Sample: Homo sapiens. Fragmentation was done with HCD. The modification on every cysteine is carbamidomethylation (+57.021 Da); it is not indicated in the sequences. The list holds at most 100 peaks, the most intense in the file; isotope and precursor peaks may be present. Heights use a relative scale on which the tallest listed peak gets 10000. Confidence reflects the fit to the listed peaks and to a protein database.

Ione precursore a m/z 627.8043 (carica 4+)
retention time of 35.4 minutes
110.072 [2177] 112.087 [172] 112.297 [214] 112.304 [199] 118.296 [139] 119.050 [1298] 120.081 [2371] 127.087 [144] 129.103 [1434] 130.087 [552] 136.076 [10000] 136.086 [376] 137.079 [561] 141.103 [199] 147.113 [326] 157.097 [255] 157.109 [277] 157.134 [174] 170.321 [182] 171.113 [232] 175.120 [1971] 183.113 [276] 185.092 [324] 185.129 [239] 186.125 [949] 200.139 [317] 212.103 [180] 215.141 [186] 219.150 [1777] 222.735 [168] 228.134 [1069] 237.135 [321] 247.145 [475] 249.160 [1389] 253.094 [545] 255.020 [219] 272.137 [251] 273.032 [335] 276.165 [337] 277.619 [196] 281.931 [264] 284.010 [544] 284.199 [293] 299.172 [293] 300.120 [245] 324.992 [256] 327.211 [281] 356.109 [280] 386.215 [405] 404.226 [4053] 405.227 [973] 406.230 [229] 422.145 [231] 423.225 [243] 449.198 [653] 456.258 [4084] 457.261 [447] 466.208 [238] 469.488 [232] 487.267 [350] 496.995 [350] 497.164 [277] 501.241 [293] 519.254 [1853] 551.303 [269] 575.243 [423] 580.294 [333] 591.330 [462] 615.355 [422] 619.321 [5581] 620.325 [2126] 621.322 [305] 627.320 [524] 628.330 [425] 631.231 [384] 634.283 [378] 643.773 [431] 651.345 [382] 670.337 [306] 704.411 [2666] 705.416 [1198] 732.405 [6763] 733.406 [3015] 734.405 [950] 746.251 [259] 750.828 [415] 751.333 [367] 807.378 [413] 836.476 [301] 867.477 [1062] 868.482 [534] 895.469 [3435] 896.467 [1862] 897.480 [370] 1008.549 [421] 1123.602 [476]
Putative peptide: RGLEYLYLNVHDEDRDDQTR via the M+1 peak (90%)
PTMs: none
Formula: C106H163N33O38
Calculated monoisotopic mass: 2506.1837 Da
Explained intensity: 72%
Bonds covered: 13 of 19
Protein's organism: Homo sapiens
Precursor neutral mass: 2507.188 Da (M+1 peak)
Residues whose order the peaks leave open: R1-L3, N9-V10, D12-R15
Interpreted peaks: 110.072 H immonium | 112.087 R-NH3 immonium | 136.076 Y immonium | 137.079 Y immonium iso1 | 157.109 y1-H2O | 171.113 int GL | 175.120 y1 | 200.139 int LN-CO | 228.134 int LN | 237.135 int VH | 253.094 int HD | 272.137 int DR | 276.165 y2 | 327.211 b3 | 386.215 y3-H2O | 404.226 y3 | 405.227 y3 iso1 | 406.230 y3 iso2 | 456.258 b4 | 457.261 b4 iso1 | 466.208 int NVHD | 497.164 int HDED | 501.241 y4-H2O | 519.254 y4 | 575.243 y9 2+ | 591.330 a5 | 619.321 b5 | 620.325 b5 iso1 | 634.283 y5 | 643.773 y10 2+ | 704.411 a6 | 705.416 a6 iso1 | 732.405 b6 | 733.406 b6 iso1 | 734.405 b6 iso2 | 867.477 a7 | 868.482 a7 iso1 | 895.469 b7 | 896.467 b7 iso1 | 1008.549 b8